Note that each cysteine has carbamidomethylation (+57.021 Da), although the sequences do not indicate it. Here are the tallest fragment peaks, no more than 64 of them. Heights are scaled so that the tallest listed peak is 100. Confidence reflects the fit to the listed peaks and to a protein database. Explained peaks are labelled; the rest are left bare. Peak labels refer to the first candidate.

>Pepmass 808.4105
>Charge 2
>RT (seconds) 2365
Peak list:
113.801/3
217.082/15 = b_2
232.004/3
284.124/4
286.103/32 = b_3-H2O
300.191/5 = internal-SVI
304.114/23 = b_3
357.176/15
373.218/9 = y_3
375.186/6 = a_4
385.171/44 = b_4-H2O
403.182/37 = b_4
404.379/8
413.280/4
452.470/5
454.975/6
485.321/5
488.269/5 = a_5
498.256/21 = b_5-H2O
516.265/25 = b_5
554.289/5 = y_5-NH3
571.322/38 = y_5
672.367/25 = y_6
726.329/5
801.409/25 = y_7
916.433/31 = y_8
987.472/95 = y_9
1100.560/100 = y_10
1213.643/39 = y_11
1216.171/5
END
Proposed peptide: TDSVIIADQ[Deamidated]TPTPTR
P(correct): 0.99
Formula: C68H114N18O27
Monoisotopic mass: 1614.8101 Da
Mass error: -2.2 ppm
Protein's organism: Homo sapiens
Precursor neutral mass: 1614.806 Da

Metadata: The specimen is from Homo sapiens. enzyme=trypsin. Spectra were acquired by HCD fragmentation.